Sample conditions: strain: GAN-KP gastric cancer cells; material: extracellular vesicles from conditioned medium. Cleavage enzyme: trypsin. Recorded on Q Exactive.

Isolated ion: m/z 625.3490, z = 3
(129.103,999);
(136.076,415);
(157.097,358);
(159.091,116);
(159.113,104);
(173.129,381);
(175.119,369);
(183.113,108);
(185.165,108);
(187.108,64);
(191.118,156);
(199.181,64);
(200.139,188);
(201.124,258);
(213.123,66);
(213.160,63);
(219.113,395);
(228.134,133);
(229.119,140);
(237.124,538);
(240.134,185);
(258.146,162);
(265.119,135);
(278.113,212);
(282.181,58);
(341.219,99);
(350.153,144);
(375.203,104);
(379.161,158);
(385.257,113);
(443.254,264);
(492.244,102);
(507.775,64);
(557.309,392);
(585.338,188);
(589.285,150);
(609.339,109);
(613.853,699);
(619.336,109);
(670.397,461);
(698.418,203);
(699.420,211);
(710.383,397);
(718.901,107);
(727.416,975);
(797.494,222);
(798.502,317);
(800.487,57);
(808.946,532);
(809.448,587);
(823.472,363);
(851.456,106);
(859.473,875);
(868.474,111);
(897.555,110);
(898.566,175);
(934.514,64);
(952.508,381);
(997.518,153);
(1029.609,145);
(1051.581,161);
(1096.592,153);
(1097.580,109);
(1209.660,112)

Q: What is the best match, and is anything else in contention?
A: {"GVTYNIIVEALQNQRR": 0.99}

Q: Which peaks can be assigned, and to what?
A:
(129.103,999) a2;
(136.076,415) immonium Y;
(157.097,358) b2;
(159.091,116) ?;
(159.113,104) ?;
(173.129,381) internal VT-28;
(175.119,369) y1;
(183.113,108) internal VT-18;
(185.165,108) internal IV-28;
(187.108,64) ?;
(191.118,156) ?;
(199.181,64) ?;
(200.139,188) internal NI-28;
(201.124,258) internal VT;
(213.123,66) ?;
(213.160,63) internal IV;
(219.113,395) ?;
(228.134,133) internal NI;
(229.119,140) internal VE;
(237.124,538) internal TY-28;
(240.134,185) b3-18;
(258.146,162) b3;
(265.119,135) internal TY;
(278.113,212) internal YN;
(282.181,58) ?;
(341.219,99) internal NII;
(350.153,144) ?;
(375.203,104) ?;
(379.161,158) internal TYN;
(385.257,113) ?;
(443.254,264) y7^2;
(492.244,102) internal TYNI;
(507.775,64) y8^2;
(557.309,392) y9^2;
(585.338,188) ?;
(589.285,150) ?;
(609.339,109) ?;
(613.853,699) y10^2;
(619.336,109) ?;
(670.397,461) y11^2;
(698.418,203) ?;
(699.420,211) ?;
(710.383,397) ?;
(718.901,107) y12-17^2;
(727.416,975) y12^2;
(797.494,222) ?;
(798.502,317) ?;
(800.487,57) ?;
(808.946,532) y13^2;
(809.448,587) y13^2 iso1;
(823.472,363) ?;
(851.456,106) ?;
(859.473,875) y14^2;
(868.474,111) y7-17;
(897.555,110) ?;
(898.566,175) ?;
(934.514,64) ?;
(952.508,381) ?;
(997.518,153) y8-17;
(1029.609,145) ?;
(1051.581,161) ?;
(1096.592,153) y9-17;
(1097.580,109) ?;
(1209.660,112) y10-17